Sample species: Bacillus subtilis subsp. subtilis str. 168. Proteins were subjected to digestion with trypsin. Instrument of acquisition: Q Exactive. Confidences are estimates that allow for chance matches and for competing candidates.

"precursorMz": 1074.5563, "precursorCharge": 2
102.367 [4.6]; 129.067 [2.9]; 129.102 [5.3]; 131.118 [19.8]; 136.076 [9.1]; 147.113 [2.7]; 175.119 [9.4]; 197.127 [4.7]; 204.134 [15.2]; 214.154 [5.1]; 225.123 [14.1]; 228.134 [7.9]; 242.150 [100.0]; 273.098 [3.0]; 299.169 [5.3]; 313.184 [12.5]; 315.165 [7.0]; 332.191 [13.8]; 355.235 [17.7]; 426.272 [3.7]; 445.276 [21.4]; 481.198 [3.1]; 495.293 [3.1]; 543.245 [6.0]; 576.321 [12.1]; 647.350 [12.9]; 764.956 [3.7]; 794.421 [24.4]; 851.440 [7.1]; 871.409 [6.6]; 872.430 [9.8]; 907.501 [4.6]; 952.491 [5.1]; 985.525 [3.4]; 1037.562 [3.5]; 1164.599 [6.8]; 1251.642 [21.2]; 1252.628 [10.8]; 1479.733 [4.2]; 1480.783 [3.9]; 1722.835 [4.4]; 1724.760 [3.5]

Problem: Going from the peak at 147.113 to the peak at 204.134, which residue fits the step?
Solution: Subtraction gives 57.021, which matches the residue mass of glycine (G) (57.021).

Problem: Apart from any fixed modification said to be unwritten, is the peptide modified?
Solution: No reportable modification.

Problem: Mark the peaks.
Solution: 129.102: y1-H2O; 147.113: y1; 204.134: y2; 214.154: a2; 225.123: b2-NH3; 242.150: b2; 299.169: int. IAN; 313.184: int. QIA; 315.165: y3-NH3; 332.191: y3; 355.235: b3; 426.272: b4; 445.276: y4; 576.321: y5; 647.350: y6; 794.421: y7; 907.501: y8; 1164.599: y10; 1251.642: y11; 1479.733: y13; 1722.835: y15

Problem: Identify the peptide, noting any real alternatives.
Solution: LQIANEDISQEIFAMLQGK (confident, 99%)

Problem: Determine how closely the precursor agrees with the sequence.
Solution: The calculated m/z comes out at 1074.5539, for an error of +2.2 ppm.

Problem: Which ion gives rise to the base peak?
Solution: m/z 242.150 = b2; the first 2 residues (LQ), charge 1+.

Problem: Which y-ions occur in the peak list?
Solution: y1, y2, y3, y4, y5, y6, y7, y8, y10, y11, y13 and y15.

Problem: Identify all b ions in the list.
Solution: b2, b3 and b4.